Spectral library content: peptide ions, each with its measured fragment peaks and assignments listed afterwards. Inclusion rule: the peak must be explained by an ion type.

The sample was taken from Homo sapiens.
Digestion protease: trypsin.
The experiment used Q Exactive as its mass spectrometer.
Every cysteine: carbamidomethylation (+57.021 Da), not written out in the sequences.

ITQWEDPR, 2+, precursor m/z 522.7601
Mz 101.0713 | relInt 142 | ion immonium Q; Mz 175.1189 | relInt 144 | ion y1; Mz 187.1443 | relInt 112 | ion a2; Mz 197.1287 | relInt 108 | ion b2-H2O;
Mz 215.1384 | relInt 71 | ion b2; Mz 272.1717 | relInt 999 | ion y2; Mz 325.1867 | relInt 63 | ion b3-H2O; Mz 702.3217 | relInt 110 | ion y5;
Mz 830.3799 | relInt 79 | ion y6
Confidence: 0.98

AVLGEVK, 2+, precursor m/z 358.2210
Mz 102.0553 | relInt 31 | ion immonium E; Mz 129.1024 | relInt 90 | ion y1-H2O; Mz 130.0865 | relInt 46 | ion y1-NH3; Mz 143.1179 | relInt 999 | ion a2;
Mz 147.1128 | relInt 142 | ion y1; Mz 171.1129 | relInt 377 | ion b2; Mz 185.1647 | relInt 41 | ion int VL-CO; Mz 187.0713 | relInt 39 | ion int GE;
Mz 201.1230 | relInt 16 | ion int EV-CO; Mz 213.1600 | relInt 22 | ion int VL; Mz 228.1709 | relInt 35 | ion y2-H2O; Mz 229.1185 | relInt 22 | ion int EV;
Mz 246.1811 | relInt 279 | ion y2; Mz 273.1675 | relInt 22 | ion y5++; Mz 286.1404 | relInt 42 | ion int GEV; Mz 300.1554 | relInt 282 | ion int LGE;
Mz 375.2231 | relInt 19 | ion y3; Mz 399.2240 | relInt 70 | ion int VLGE; Mz 432.2453 | relInt 257 | ion y4; Mz 527.3198 | relInt 11 | ion y5-H2O;
Mz 545.3296 | relInt 633 | ion y5; Mz 644.3973 | relInt 34 | ion y6
Confidence: 0.99

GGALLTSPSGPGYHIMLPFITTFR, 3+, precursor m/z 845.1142
Mz 110.0720 | relInt 120 | ion immonium H; Mz 120.0811 | relInt 644 | ion immonium F; Mz 175.1192 | relInt 308 | ion y1; Mz 186.0876 | relInt 824 | ion b3;
Mz 271.1764 | relInt 736 | ion a4; Mz 299.1711 | relInt 883 | ion b4; Mz 524.2826 | relInt 102 | ion y4; Mz 582.3226 | relInt 100 | ion b7-H2O;
Mz 846.9434 | relInt 341 | ion y14++; Mz 875.4534 | relInt 304 | ion b18++; Mz 881.4850 | relInt 749 | ion y7; Mz 967.5051 | relInt 999 | ion y17++;
Mz 994.5630 | relInt 93 | ion y8; Mz 1011.0251 | relInt 415 | ion y18++; Mz 1052.5265 | relInt 114 | ion y19-H2O++; Mz 1061.5436 | relInt 633 | ion y19++;
Mz 1118.0713 | relInt 228 | ion y20++; Mz 1125.6075 | relInt 580 | ion y9; Mz 1238.6875 | relInt 433 | ion y10; Mz 1375.7319 | relInt 290 | ion y11
Confidence: 0.99